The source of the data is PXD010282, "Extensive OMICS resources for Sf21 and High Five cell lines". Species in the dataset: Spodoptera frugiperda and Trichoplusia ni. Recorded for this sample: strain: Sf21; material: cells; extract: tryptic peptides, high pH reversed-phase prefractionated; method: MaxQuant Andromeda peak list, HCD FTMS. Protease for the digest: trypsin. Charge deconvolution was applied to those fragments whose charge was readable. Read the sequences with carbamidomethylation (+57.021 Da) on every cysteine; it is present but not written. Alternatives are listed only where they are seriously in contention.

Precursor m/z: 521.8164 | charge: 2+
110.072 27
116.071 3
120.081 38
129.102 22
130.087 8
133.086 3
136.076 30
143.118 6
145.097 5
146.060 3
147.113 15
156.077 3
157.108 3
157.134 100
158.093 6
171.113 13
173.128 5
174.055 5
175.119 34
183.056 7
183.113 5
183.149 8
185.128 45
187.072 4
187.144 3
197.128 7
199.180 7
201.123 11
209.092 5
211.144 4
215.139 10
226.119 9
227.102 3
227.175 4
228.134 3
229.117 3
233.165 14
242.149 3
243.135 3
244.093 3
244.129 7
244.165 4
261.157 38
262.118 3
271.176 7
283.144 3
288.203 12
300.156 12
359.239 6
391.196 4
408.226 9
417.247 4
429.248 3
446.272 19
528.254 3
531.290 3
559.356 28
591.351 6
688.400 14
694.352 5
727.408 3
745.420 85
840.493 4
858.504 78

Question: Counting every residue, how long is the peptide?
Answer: It has 10 residues.

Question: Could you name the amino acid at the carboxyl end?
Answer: Residue: arginine (R).

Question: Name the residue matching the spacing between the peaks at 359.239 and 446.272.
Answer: It works out to 87.033, which fits serine (S) (residue mass 87.032).

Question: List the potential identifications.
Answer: AILGELSALR - 99%

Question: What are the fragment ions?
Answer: 175.119 (y1) | 288.203 (y2) | 359.239 (y3) | 446.272 (y4) | 559.356 (y5) | 688.400 (y6) | 745.420 (y7) | 858.504 (y8) | 185.128 (b2) | 157.108 (y1-H2O) | 158.093 (y1-NH3) | 271.176 (y2-NH3) | 429.248 (y4-NH3) | 727.408 (y7-H2O) | 840.493 (y8-H2O) | 157.134 (a2) | 143.118 (int LG-CO) | 171.113 (int LG) | 173.128 (int LS-CO) | 183.113 (int LS-H2O) | 187.072 (int GE) | 199.180 (int IL-CO) | 201.123 (int LS) | 215.139 (int EL-CO) | 227.175 (int IL) | 243.135 (int EL) | 300.156 (int LGE)

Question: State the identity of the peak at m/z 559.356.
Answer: Peak at m/z 559.356, assigned y5: the last 5 residues (LSALR), charge 1+.

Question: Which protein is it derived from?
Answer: Kelch-like protein diablo (SFRICE_011859, A0A2H1VFF1, Spodoptera frugiperda), residues 49 to 58 (shared; other genes: 2).

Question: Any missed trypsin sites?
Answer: Zero missed sites.

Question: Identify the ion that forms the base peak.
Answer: m/z 157.134: a2, the first 2 residues (AI), charge 1+, minus CO.